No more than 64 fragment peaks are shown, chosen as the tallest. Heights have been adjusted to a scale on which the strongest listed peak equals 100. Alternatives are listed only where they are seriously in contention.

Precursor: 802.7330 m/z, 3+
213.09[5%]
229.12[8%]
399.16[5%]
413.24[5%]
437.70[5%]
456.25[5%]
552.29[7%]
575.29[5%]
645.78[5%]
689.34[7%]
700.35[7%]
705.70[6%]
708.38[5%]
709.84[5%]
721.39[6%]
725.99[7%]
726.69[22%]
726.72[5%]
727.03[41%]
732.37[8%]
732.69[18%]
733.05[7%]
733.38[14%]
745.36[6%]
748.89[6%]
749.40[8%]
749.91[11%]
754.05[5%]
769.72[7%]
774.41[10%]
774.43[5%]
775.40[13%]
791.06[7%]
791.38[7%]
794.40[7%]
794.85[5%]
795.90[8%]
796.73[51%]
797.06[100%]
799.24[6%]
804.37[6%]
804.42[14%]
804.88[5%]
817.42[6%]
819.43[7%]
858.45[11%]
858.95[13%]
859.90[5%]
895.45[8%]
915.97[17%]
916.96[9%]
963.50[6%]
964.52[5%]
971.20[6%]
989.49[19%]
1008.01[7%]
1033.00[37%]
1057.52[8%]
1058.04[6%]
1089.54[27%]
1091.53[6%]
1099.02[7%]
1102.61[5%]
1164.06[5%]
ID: EVLSM(+15.99)DDEIQKLATELYHQK
Reliability: fairly confident, 90%
Mods: oxidation on M5 | Elemental formula: C104H168N26O37S | Calculated mass: 2405.1784 Da | Cleavages seen: 9 of 19 | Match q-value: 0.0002
Peak annotations: y4+ = 575.29 | y6+ = 817.42 | y8+ = 989.49 | y9+ = 1102.61 | y14++ = 858.45 | y15++ = 915.97 | y17++ = 1033.00 | y18++ = 1089.54 | y18+++ = 726.69 | b2+ = 229.12 | b15++ = 859.90 | b12-H2O++ = 700.35 | b18-H2O++ = 1057.52 | parent-H2O+++ = 796.73 | parent-NH3+++ = 797.06 | y18+++ 13C = 727.03 | y14++ 13C = 858.95

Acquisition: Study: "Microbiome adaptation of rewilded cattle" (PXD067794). Sample origin: Bos taurus. The study examines the gut microbiome of a herd of rewilded cattle foraging on forest plants, grasses and seaweeds, using metagenomics, metaproteomics and plant DNA sequencing. Faecal samples from one collection period were analysed by metaproteomics to see which forages are digested and how microbial functions look. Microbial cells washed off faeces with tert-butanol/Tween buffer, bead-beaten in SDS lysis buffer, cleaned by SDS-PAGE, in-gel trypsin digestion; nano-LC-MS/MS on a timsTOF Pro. Proteolytic enzyme: trypsin. The peptides were measured on timsTOF Pro.